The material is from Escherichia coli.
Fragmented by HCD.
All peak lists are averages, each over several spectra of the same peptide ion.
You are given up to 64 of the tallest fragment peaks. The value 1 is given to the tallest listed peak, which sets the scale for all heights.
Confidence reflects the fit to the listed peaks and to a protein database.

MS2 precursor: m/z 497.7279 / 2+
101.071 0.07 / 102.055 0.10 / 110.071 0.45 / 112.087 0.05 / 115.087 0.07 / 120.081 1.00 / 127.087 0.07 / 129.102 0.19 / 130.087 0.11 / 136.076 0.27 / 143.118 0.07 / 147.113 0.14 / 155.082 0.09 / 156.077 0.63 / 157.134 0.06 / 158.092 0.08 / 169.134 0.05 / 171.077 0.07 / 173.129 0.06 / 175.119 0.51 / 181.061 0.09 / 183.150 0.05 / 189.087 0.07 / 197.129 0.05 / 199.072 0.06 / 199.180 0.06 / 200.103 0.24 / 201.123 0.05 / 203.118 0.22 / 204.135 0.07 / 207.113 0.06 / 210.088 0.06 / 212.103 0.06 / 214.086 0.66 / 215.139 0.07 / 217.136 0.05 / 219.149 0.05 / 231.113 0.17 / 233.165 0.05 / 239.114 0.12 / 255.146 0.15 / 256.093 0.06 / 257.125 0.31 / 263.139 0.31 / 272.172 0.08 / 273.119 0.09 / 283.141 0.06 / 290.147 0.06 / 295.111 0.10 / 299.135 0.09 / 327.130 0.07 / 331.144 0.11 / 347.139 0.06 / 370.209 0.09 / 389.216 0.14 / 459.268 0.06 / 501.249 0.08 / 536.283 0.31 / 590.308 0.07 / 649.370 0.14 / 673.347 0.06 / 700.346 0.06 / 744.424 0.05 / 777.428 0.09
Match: FM[Oxidation]AQMLTH [99%]
Mods: oxidation on M2
Intensity explained: 36%
Source protein: Threonine synthase (thrC, P00934)
Species: Escherichia coli
Order not fixed by the main ion series: F1-M2, A3-Q4
Peak assignments: imm. Q (101.071); imm. H (110.071); imm. F (120.081); y1 (156.077); b2-64 (231.113); y2-18 (239.114); y2 (257.125); b2 (295.111); internal AQM (331.144); internal M[Oxidation]AQ (347.139); y3 (370.209); y4 (501.249); y6 (700.346)